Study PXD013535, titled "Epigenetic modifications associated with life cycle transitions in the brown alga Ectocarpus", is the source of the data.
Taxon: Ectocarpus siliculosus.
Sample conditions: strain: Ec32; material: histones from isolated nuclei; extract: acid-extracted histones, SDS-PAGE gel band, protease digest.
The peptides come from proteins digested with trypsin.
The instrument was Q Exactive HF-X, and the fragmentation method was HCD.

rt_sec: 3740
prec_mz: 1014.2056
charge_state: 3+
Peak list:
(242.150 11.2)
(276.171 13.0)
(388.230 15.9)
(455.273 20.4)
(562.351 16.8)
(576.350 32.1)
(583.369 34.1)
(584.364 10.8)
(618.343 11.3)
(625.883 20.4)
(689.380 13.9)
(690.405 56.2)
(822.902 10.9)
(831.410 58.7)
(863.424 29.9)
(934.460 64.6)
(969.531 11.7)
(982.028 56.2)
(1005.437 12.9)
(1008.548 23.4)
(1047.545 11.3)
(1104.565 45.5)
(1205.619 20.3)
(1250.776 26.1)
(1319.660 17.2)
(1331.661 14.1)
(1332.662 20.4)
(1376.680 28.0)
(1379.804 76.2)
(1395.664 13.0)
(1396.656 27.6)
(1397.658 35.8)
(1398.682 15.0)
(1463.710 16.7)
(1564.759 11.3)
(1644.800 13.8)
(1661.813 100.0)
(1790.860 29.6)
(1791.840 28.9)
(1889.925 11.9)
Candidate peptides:
#1 RGQIKPGVTTLVEPTSGNTGIAC[Propionamide]AMVAAAR (0.90)
Elemental formula: C128H222N40O41S2
Bond coverage: 17 of 29
Source protein: Cysteine synthase (CYS, D7G5F6)
Residues: 82-111
Taxon: Ectocarpus siliculosus
Observed mass: 3039.595 Da
Order not fixed by the main ion series: R1-I4, P6-L11, M25-V26, A27-R30
Peaks accounted for:
ion	m/z
y4	388.230
y6	618.343
y7	689.380
y8	863.424
y9	934.460
y10	1047.545
y11	1104.565
y12	1205.619
y13	1319.660
y14	1376.680
y15	1463.710
y16	1564.759
y17	1661.813
y17 2+	831.410
y18	1790.860
y19	1889.925
b4	455.273
b5	583.369
b11 2+	576.350
b12 2+	625.883
b13	1379.804
b13 2+	690.405
y17-NH3	1644.800
y17-NH3 2+	822.902
int(QI)	242.150